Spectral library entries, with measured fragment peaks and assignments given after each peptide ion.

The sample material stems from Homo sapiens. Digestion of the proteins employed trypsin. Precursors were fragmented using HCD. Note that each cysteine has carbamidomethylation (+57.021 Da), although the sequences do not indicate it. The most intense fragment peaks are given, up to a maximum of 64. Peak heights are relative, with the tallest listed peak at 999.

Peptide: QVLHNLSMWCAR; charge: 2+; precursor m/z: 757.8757
    749.36 (999) precursor-17^2+
    1037.47 (734) y8
    110.07 (589) imm H
    748.87 (535) precursor-18^2+
    587.77 (405) y9^2+
    810.34 (367) y6
    1174.53 (352) y9
    200.14 (328) a2
    228.14 (286) b2
    923.43 (286) y7
    341.22 (273) b3
    1075.48 (259)
    182.13 (235)
    129.10 (227)
    178.05 (212)
    1287.61 (207) y10
    1030.61 (193)
    175.12 (189) y1
    251.15 (182) internal LH
    210.12 (181) b2-18
    461.25 (162) b4-17
    183.11 (153)
    575.30 (151) b5-17
    433.26 (150)
    644.81 (141) y10^2+ isotope
    740.85 (140)
    252.11 (131) internal HN
    592.25 (111)
    323.21 (108) b3-18
    478.28 (105) b4
    185.17 (103) internal VL-28
    644.31 (98) y10^2+
    365.20 (98) internal LHN
    136.08 (92)
    723.30 (90) y5
    246.16 (88) y2
    223.16 (88) internal LH-28
    213.16 (88) internal VL
    740.35 (86)
    406.19 (81) y3
    579.25 (75) y9-17^2+
    210.03 (74)
    576.30 (67)
    812.34 (65)
    1020.44 (65) y8-17
    460.27 (59) b4-18
    538.74 (58)
    432.27 (57)
    147.11 (56)
    547.30 (48)
    688.38 (47) b6-17
    211.11 (45) b2-17
    120.08 (45)
    378.21 (45)
    347.18 (45)
    578.76 (28) y9-18^2+
    166.06 (28)
    593.27 (27)
    660.38 (27)
    538.24 (26)
    155.12 (25)
    229.13 (25)
    242.15 (25)
    627.28 (24)
Confidence: high, 99%

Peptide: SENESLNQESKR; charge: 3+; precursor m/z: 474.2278
    189.09 (999) a2
    761.39 (779) y6
    217.08 (478) b2
    961.51 (474) y8
    261.16 (392)
    175.12 (349) y1
    481.26 (333) y8^2+
    171.08 (298)
    519.29 (292) y4
    390.25 (290) y3
    244.09 (272) internal EN
    647.35 (272) y5
    874.47 (258) y7
    126.05 (237)
    154.05 (235)
    216.10 (229) internal EN-28
    775.43 (216)
    744.36 (214) y6-17
    173.13 (184) internal SL-28
    129.10 (179)
    226.08 (175) internal EN-18
    143.12 (172)
    381.20 (168) y6^2+
    536.77 (153) y9-18^2+
    545.78 (148) y9^2+
    199.07 (147) b2-18
    313.11 (143) b3-18
    171.11 (141)
    331.12 (140) b3
    662.35 (136)
    602.80 (122) y10^2+
    533.30 (119)
    255.14 (111)
    630.32 (110) y5-17
    186.12 (110)
    550.77 (101)
    594.29 (96) y10-17^2+
    457.24 (96)
    646.32 (95)
    147.11 (93)
    372.69 (93) y6-17^2+
    214.12 (90)
    772.36 (80)
    315.66 (78) y5-17^2+
    437.74 (77) y7^2+
    364.17 (75)
    226.12 (74)
    303.21 (72) y2
    315.17 (71) y5-18^2+
    388.22 (70)
    944.48 (66) y8-17
    244.13 (64)
    181.06 (61)
    144.07 (61)
    243.13 (60)
    363.68 (60)
    201.12 (59) internal SL
    296.09 (58)
    1100.54 (58)
    857.45 (58) y7-17
    157.06 (57)
    130.09 (57)
    727.34 (56)
    314.10 (55) b3-17
Confidence: high, 99%

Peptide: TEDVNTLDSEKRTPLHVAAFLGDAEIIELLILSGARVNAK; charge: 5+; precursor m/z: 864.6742
    203.10 (999) a2
    1023.56 (916)
    231.10 (811) b2
    346.12 (740) b3
    1023.31 (677)
    991.57 (668) y19^2+
    802.45 (625) y8
    915.54 (616) y9
    748.96 (470) y14^2+
    1028.62 (449) y10
    692.42 (351) y13^2+
    715.42 (347) y7
    970.03 (327)
    969.79 (292)
    693.69 (262)
    1157.66 (259) y22^2+ isotope
    1113.07 (256) b20^2+
    805.51 (253) y15^2+
    1023.06 (238)
    1141.72 (222)
    1355.68 (216) b25^2+
    1048.11 (214) y20^2+
    870.03 (190) y16^2+
    693.34 (189)
    994.80 (189)
    140.07 (183)
    627.90 (179) y12^2+
    837.42 (177) b23^3+
    995.05 (177)
    1192.68 (173) y23^2+
    356.22 (170) internal EII
    1121.65 (168) y21^2+
    888.97 (167)
    243.13 (166) internal EI
    1157.16 (165) y22^2+
    904.12 (162) b25^3+
    1039.53 (161) b19^2+
    924.48 (158)
    969.56 (153)
    1055.56 (146)
    417.20 (140) internal TLDS
    853.45 (139)
    1383.83 (136) y13
    963.06 (135) y18^2+
    1256.12 (132)
    514.81 (131) y10^2+
    1240.63 (130)
    168.07 (127)
    120.08 (122) imm F
    861.43 (122)
    994.55 (122)
    998.02 (121)
    185.09 (120)
    571.36 (120) y11^2+
    804.43 (118)
    1019.06 (118)
    817.44 (117)
    918.96 (111) b16^2+
    954.52 (110)
    669.68 (110) b18^3+
    906.05 (110)
    941.53 (110)
    1254.80 (110) y12
    1170.11 (109)
Confidence: high, 99%